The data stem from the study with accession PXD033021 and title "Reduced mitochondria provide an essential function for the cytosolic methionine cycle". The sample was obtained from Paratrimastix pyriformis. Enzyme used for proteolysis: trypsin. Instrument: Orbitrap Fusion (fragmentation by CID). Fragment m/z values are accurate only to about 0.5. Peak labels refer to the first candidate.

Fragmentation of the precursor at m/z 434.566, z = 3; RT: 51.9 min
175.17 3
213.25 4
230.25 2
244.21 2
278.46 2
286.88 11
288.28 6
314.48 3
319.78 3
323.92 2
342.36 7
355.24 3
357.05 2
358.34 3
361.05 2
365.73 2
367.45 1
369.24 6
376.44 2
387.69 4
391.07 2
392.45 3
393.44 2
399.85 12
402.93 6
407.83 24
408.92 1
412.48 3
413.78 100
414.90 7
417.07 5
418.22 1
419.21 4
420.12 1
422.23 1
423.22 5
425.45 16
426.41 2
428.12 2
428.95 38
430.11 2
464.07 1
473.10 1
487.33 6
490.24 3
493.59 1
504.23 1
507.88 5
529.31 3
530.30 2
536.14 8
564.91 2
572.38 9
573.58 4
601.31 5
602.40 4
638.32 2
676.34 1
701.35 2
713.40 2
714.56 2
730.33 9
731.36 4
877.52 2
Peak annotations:
- 175.17: y1
- 288.28: y2
- 425.45: y3
- 213.25: y3^2
- 572.38: y4
- 286.88: y4^2
- 358.34: b1
- 487.33: b2
- 601.31: b3
- 730.33: b4
- 877.52: b5
- 507.88: b6^2
- 713.40: b4-17
- 428.95: prec-18^3
- 426.41: y3 13C
- 573.58: y4 13C
- 731.36: b4 13C
Possible peptides:
1) [+229.1629]-QENEFHLR	99%
PTMs: a TMT 6/10/11-plex tag on the N-terminus; Molecular formula: C54[13C]4H89N16[15N]O17; Calculated mass: 1300.6727 Da; Explained intensity: 33%; Protein's organism: Paratrimastix pyriformis